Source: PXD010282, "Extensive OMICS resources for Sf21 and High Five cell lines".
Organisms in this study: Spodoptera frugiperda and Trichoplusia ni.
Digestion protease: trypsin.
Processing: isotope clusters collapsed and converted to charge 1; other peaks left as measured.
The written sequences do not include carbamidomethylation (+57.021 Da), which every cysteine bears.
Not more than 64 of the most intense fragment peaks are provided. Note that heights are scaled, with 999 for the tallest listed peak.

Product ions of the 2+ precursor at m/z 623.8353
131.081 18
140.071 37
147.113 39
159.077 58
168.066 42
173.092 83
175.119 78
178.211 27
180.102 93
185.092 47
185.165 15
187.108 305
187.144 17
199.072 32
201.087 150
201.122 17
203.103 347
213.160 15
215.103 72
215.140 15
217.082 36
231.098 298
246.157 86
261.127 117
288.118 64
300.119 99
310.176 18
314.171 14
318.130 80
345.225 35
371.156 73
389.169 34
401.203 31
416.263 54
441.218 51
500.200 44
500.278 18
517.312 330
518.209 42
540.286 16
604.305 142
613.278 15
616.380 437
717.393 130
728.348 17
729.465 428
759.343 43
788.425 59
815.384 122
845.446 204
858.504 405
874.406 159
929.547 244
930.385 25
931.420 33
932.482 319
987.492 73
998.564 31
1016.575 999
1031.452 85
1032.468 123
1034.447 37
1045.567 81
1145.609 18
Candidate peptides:
- TESAELVTAVAR, 0.99
Modifications: none
Molecular formula: C52H91N15O20
Monoisotopic mass: 1245.6565 Da
Intensity explained: 65%
Backbone bonds with an ion: 11 of 11
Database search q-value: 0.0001
Stretches of unproven order: none
Matched peaks: y10 = 1016.575 | y6 = 616.380 | y7 = 729.465 | y8 = 858.504 | a2 = 203.103 | y5 = 517.312 | b2 = 231.098 | y9 = 929.547 | internal AE = 201.087 | b3-H2O = 300.119 | y2 = 246.157 | internal TA = 173.092 | b3 = 318.130 | y1 = 175.119 | b4-H2O = 371.156 | internal ESA = 288.118 | internal SA = 159.077 | y4 = 416.263 | b5-H2O = 500.200 | b5 = 518.209 | internal ES = 217.082 | y3 = 345.225 | b4 = 389.169 | internal ES-H2O = 199.072 | internal SAEL = 401.203 | y10-H2O = 998.564 | internal SA-CO = 131.081 | y11 = 1145.609 | y5-NH3 = 500.278 | internal VT = 201.122 | internal LV = 213.160 | internal LV-CO = 185.165 | b6-H2O = 613.278 | internal AEL = 314.171